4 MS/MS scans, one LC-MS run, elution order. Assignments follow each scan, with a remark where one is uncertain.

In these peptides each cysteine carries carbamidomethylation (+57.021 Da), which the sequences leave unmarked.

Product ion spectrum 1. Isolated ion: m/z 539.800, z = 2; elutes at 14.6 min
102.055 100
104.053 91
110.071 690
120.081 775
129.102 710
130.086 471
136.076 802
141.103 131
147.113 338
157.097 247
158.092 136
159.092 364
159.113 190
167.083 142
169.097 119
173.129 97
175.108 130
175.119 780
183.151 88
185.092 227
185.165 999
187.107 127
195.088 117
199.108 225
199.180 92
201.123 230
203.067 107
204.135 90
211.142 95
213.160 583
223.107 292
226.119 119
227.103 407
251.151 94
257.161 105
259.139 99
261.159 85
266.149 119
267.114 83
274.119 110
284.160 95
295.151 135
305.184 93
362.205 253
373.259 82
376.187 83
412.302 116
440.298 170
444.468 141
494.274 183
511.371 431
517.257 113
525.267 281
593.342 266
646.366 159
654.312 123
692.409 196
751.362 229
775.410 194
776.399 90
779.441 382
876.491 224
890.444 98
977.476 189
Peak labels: [(175.119, "y1"), (494.274, "y4"), (593.342, "y5"), (692.409, "y6"), (779.441, "y7"), (876.491, "y8"), (158.092, "y1-17"), (259.139, "y2-17"), (185.092, "b2-18"), (175.108, "a2"), (266.149, "int. PSV-18"), (284.160, "int. PSV"), (120.081, "imm F")]
Candidate: TTPSVVAFTR, 0.95
Chemical formula: C48H79N13O15; Backbone bonds with an ion: 6 of 9

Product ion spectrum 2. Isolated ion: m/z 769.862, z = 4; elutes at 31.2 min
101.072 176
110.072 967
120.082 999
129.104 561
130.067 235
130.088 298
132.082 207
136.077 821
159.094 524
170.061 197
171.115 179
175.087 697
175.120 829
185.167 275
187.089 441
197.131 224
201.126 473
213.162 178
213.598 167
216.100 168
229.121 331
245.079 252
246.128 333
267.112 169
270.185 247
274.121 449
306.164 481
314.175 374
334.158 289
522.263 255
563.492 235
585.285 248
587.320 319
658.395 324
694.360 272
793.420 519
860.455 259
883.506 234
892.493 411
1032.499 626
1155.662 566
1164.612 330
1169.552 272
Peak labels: [(175.120, "y1"), (658.395, "y5"), (860.455, "y7"), (1032.499, "y9"), (1169.552, "y10"), (585.285, "y10^2+"), (334.158, "b2"), (306.164, "a2"), (171.115, "int. GI"), (185.167, "int. VI-28"), (201.126, "int. IS"), (213.162, "int. VI"), (216.100, "int. SGA"), (229.121, "int. EV"), (245.079, "int. DE"), (267.112, "int. EH"), (101.072, "imm Q"), (110.072, "imm H"), (120.082, "imm F"), (136.077, "imm Y"), (159.094, "imm W")]
Candidate: FWEVISDEHGIDTSGAYHGDSDLQLER, 0.60

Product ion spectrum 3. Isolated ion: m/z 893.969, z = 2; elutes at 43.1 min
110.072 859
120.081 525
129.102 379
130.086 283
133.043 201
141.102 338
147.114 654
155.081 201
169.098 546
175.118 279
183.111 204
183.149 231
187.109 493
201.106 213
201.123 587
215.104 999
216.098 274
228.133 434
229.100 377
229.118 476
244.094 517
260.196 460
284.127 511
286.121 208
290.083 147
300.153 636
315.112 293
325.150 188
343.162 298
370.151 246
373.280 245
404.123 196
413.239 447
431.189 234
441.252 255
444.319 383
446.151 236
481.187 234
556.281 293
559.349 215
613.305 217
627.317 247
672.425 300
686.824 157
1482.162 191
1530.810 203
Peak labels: [(147.114, "y1"), (260.196, "y2"), (373.280, "y3"), (444.319, "y4"), (559.349, "y5"), (672.425, "y6"), (215.104, "b2"), (129.102, "y1-18"), (130.086, "y1-17"), (187.109, "a2"), (286.121, "int. GPM"), (315.112, "int. CGP"), (343.162, "int. DLN"), (404.123, "int. NEC"), (413.239, "int. LDAL"), (441.252, "int. PMVL"), (446.151, "int. CGPM"), (556.281, "int. PMVLD"), (627.317, "int. PMVLDA"), (133.043, "imm C(cam)")]
Candidate: VDLNECGPMVLDALIK, 0.90
Chemical formula: C77H131N19O25S2; Backbone bonds with an ion: 7 of 15

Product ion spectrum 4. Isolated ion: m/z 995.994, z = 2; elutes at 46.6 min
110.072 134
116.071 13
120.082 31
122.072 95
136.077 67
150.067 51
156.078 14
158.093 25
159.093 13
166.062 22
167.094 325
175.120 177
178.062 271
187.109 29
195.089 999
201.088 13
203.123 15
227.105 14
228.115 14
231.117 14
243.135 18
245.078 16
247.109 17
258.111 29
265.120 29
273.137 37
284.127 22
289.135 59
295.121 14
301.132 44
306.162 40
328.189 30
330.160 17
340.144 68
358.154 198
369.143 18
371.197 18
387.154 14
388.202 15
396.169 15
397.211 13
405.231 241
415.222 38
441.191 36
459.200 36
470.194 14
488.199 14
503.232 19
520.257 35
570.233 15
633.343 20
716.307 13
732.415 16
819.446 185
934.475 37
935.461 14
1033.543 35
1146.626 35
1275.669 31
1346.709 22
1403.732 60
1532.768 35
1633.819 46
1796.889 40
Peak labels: [(175.120, "y1"), (306.162, "y2"), (405.231, "y3"), (520.257, "y4"), (633.343, "y5"), (732.415, "y6"), (819.446, "y7"), (934.475, "y8"), (1033.543, "y9"), (1146.626, "y10"), (1275.669, "y11"), (1346.709, "y12"), (1403.732, "y13"), (1532.768, "y14"), (1633.819, "y15"), (1796.889, "y16"), (195.089, "b2"), (358.154, "b3"), (459.200, "b4"), (716.307, "b7"), (158.093, "y1-17"), (289.135, "y2-17"), (388.202, "y3-17"), (503.232, "y4-17"), (340.144, "b3-18"), (441.191, "b4-18"), (570.233, "b5-18"), (167.094, "a2"), (330.160, "a3"), (187.109, "int. SV"), (201.088, "int. AE"), (203.123, "int. VM-28"), (231.117, "int. VM"), (243.135, "int. EL"), (247.109, "int. YT-18"), (258.111, "int. EGA"), (265.120, "int. YT"), (273.137, "int. HY-28"), (301.132, "int. HY"), (328.189, "int. LVD"), (371.197, "int. GAEL"), (387.154, "int. EGAE"), (415.222, "int. LVDS"), (110.072, "imm H"), (136.077, "imm Y")]
Candidate: GHYTEGAELVDSVLDVMR, 0.99
Chemical formula: C85H135N23O30S; Backbone bonds with an ion: 16 of 17

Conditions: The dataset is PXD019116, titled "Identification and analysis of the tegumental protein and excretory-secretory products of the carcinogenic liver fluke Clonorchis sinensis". Species in the dataset: Rattus norvegicus and Clonorchis sinensis. Proteome characterisation of adult Clonorchis sinensis liver flukes, a carcinogenic parasite, to find excretory-secretory products, tegument proteins and outer surface proteins. Three fractions were each analysed once: 6-h culture supernatant, sequentially extracted tegument, and surface-biotinylated proteins purified by streptavidin. Sample conditions: time: adult stage. Digest: trypsin. Analysis was carried out on LTQ Orbitrap Elite.